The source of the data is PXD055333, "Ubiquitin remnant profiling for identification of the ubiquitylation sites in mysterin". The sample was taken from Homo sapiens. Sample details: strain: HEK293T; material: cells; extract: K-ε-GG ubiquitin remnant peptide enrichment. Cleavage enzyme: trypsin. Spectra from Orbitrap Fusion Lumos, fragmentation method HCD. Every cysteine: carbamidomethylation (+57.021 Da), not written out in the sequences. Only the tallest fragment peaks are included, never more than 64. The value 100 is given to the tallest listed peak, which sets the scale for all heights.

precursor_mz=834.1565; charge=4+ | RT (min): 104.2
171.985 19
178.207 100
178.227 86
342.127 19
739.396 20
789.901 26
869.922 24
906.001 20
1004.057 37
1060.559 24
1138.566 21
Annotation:
1138.566	y8
789.901	y12++
869.922	y13++
Match: DVKFPLMLDMYELCTPELQEK[+114.0429]MVSFR (weak, 60%)
Observed mass: 3332.597 Da